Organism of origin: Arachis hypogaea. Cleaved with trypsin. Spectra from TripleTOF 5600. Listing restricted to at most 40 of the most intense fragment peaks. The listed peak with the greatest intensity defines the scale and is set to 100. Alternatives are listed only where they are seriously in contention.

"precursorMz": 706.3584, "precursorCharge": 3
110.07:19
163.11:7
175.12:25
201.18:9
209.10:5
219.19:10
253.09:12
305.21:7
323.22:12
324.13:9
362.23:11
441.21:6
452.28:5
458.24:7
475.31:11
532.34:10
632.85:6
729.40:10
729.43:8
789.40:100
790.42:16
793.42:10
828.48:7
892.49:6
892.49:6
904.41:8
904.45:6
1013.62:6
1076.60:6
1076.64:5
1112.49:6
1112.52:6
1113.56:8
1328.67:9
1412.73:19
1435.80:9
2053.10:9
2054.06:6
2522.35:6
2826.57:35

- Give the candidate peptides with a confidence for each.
  (itraq8)-GLGM(ox)NVIAHDPYAPADR
Confidence: almost certain
Close rivals: nothing close

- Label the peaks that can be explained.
  y1 +R at 175.12, y4 +PAD at 458.24, y7 +PYA at 789.40, y8 +D at 904.41, y10 +AH at 1112.52, b1 +(itraq8)-G at 362.23, b2 +L at 475.31, b3 +G at 532.34, b5 +M(ox)N at 793.42, b6 +V at 892.49, b8 +IA at 1076.60, b10 +HD at 1328.67, y4-NH3 at 441.21, internal-AH at 209.10, internal-HD at 253.09, internal-AHD at 324.13, immonium H at 110.07, whole tag at 305.21